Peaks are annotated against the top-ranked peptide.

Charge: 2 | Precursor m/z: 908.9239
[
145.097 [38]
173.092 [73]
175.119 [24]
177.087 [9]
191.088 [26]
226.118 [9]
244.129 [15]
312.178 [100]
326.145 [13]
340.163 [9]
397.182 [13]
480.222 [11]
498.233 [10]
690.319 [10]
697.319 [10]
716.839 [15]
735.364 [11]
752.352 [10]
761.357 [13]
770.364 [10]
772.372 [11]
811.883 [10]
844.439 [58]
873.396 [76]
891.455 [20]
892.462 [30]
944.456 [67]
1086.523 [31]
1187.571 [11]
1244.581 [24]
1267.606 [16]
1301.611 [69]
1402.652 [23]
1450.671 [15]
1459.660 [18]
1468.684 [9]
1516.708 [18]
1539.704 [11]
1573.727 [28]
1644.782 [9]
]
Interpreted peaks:
- y2, 177.087
- y10, 873.396
- y12, 1086.523
- y13, 1187.571
- y14, 1244.581
- y15, 1301.611
- y16, 1402.652
- y17, 1459.660
- y18, 1516.708
- y19, 1573.727
- y20, 1644.782
- b2, 173.092
- b3, 244.129
- b12, 944.456
- b15, 1267.606
- b18, 1468.684
- b19, 1539.704
- b19^2, 770.364
- b3-H2O, 226.118
- b5-H2O, 340.163
- b6-H2O, 397.182
- b7-H2O, 498.233
- b17-H2O^2, 697.319
- b18-H2O, 1450.671
- b19-H2O^2, 761.357
- b20-H2O^2, 811.883
- a2, 145.097
Likeliest peptide: TAAGGGTGGTGRPPEGSGATAS (99%)
Molecular formula: C71H117N25O31
Calculated monoisotopic mass: 1815.8347 Da
Precursor mass error: -0.8 ppm
Share of listed intensity explained: 66%
From protein: Inner membrane protein YhjD (yhjD, A0ABY3Z0B7)
Precursor neutral mass: 1815.833 Da

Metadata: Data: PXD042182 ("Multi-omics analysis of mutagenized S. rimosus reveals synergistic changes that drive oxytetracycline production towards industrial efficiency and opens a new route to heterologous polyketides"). The sample was obtained from Streptomyces rimosus subsp. rimosus. Peptides were produced with trypsin as the protease. Instrument = Q Exactive HF. Where isotope peaks gave a fragment's charge, it was converted to its singly charged m/z.